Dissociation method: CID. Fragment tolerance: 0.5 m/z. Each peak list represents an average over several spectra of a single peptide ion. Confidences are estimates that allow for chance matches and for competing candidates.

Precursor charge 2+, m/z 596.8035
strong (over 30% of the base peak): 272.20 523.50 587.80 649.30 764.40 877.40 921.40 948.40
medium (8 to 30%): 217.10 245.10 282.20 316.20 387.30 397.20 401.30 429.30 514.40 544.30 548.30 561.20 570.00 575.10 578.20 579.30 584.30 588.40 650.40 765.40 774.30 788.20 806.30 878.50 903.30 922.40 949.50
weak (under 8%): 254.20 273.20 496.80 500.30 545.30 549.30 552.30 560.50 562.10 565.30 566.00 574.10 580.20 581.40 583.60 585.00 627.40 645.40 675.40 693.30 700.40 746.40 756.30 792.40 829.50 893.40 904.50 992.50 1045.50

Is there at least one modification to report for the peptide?
Negative.

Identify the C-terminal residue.
Arginine, R.

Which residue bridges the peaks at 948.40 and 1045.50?
Taking the difference yields 97.10, in agreement with proline (P), residue mass 97.05.

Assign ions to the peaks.
272.20 y2, 548.30 y4, 649.30 y5, 764.40 y6, 877.40 y7, 948.40 y8, 1045.50 y9, 523.50 y9^2, 245.10 b2, 316.20 b3, 429.30 b4, 544.30 b5, 645.40 b6, 792.40 b7, 921.40 b8, 254.20 y2-H2O, 746.40 y6-H2O, 514.40 y9-H2O^2, 627.40 b6-H2O, 217.10 a2, 401.30 y3 or a4, 587.80 parent-H2O^2, 545.30 b5 iso1, 549.30 y4 iso1, 650.40 y5 iso1, 765.40 y6 iso1, 878.50 y7 iso1, 922.40 b8 iso1, 949.50 y8 iso1

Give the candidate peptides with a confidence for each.
FPALDTFEPR - 99%

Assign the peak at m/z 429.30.
The ion b4 gives the peak at m/z 429.30; it corresponds to the first 4 residues (FPAL), charge 1+.

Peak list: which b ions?
b2, b3, b4, b5, b6, b7 and b8.